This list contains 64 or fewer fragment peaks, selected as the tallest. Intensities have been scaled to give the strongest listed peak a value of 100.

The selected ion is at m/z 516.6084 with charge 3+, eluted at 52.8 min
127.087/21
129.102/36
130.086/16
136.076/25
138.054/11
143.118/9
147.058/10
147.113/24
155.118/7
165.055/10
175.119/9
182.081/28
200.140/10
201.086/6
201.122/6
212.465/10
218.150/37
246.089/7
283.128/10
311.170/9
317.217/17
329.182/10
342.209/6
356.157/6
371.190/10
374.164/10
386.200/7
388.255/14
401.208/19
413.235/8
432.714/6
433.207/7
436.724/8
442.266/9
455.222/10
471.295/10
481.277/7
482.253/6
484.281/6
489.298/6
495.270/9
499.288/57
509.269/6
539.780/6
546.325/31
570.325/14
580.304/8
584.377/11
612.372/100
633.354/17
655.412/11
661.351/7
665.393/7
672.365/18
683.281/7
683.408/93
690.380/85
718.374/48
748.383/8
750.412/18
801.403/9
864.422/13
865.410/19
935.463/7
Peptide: KAEIGIAM(ox)GS(fo)GTAVAK (confidence 85%)
Chemical formula: C65H114N18O23S; Mass error: +0.6 ppm; Share of listed intensity explained: 59%; Cleavages seen: 14 of 15; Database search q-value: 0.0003; Order not fixed by the main ion series: K1-A2
Fragment matches:
y1-H2O: 129.102
y1-NH3: 130.086
y1: 147.113
b2: 200.140
int. AE: 201.086
y2-NH3: 201.122
y2: 218.150
b3-H2O: 311.170
y3: 317.217
b3: 329.182
b7(2+): 342.209
int. AEIG: 371.190
y4: 388.255
y9-CH4SO(2+): 401.208
y9(2+): 433.207
b4: 442.266
y5-H2O: 471.295
b5-H2O: 481.277
y5: 489.298
b5: 499.288
y6: 546.325
a6: 584.377
b6: 612.372
a7: 655.412
y7: 661.351
b7-H2O: 665.393
b7: 683.408
y8: 718.374
y9: 865.410

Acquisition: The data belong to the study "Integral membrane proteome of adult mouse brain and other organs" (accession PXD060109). The material is from Mus musculus. Recorded for this sample: genotype: wild type; material: skeletal muscle; extract: integral membrane fraction (carbonate-extracted); time: adult. Protease used: trypsin.